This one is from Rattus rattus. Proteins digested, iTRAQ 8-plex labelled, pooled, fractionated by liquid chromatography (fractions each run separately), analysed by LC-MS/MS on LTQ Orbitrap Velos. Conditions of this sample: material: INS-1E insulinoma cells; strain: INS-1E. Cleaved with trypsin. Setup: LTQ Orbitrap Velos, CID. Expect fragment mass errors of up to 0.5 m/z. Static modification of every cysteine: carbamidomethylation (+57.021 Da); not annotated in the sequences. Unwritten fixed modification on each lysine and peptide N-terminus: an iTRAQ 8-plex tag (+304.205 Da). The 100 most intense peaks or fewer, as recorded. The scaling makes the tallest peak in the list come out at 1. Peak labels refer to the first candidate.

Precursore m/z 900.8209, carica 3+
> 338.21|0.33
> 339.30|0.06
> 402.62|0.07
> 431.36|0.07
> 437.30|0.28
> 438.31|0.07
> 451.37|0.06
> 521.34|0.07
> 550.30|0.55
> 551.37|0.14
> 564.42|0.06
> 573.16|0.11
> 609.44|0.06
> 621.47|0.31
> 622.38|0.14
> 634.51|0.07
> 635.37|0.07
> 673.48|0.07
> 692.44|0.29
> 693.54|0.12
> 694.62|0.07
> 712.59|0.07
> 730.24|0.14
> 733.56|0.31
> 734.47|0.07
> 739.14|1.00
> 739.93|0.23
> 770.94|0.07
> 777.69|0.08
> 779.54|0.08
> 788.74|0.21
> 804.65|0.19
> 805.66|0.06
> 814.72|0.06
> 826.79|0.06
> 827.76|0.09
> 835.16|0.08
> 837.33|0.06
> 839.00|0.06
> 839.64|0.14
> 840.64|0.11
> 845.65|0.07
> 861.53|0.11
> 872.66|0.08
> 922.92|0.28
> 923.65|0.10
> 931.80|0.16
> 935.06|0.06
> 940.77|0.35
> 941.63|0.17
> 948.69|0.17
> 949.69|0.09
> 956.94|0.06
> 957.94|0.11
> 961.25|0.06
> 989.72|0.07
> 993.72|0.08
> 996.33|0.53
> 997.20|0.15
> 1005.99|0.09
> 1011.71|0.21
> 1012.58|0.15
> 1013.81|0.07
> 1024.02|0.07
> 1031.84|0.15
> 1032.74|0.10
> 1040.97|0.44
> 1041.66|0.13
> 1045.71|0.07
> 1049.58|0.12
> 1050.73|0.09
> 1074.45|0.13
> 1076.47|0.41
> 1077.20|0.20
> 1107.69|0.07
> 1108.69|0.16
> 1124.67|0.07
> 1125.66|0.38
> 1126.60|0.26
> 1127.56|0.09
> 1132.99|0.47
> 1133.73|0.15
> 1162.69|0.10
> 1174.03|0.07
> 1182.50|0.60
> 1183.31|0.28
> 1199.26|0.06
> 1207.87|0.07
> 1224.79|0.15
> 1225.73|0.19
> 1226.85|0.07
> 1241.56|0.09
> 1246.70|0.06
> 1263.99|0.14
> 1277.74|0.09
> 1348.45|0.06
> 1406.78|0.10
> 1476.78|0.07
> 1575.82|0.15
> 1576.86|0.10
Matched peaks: b12^2 at 739.14 | b21^2 at 1182.50 | y4 at 550.30 | b17-H2O^2 at 996.33 | b20^2 at 1132.99 | b18^2 at 1040.97 | b19^2 at 1076.47 | y10 at 1125.66 | y8 at 940.77 | y2 at 338.21 | b4 at 733.56 | y5 at 621.47 | y6 at 692.44 | y3 at 437.30 | y10 M+1 at 1126.60 | b13^2 at 788.74 | y9 at 1011.71 | b5 at 804.65 | b7 at 948.69 | y8 M+1 at 941.63 | y10-NH3 at 1108.69 | b16^2 at 931.80 | y11 at 1224.79 | y9 M+1 at 1012.58 | b13 at 1575.82 | b18-H2O^2 or b8-H2O at 1031.84 | y5 M+1 at 622.38 | b22^2 at 1263.99 | y7 at 839.64 | b12-H2O^2 at 730.24 | y4 M+1 at 551.37 | y6 M+1 at 693.54 | b8 at 1049.58 | b6 at 861.53 | b9 at 1162.69 | y8-NH3 at 923.65 | b13 M+1 at 1576.86 | b8 M+1 at 1050.73 | b7 M+1 at 949.69 | b10 at 1277.74 | y9-H2O at 993.72 | b13-H2O^2 at 779.54 | b2 at 521.34 | b4 M+1 at 734.47 | b12 at 1476.78 | b14^2 at 845.65 | b3 at 634.51 | y3 M+1 at 438.31 | y10-H2O at 1107.69 | y13^2 at 712.59 | b5 M+1 at 805.66 | y15^2 at 826.79
Sequence: TDIVAGSTIDQAVNATFAALVYR (firm, 99%)
Formula: C113[13C]7H194N31[15N]O38 | Mass error: -1.0 ppm | Share of listed intensity explained: 70% | Cleavages seen: 20 of 22 | Measured neutral mass: 2699.441 Da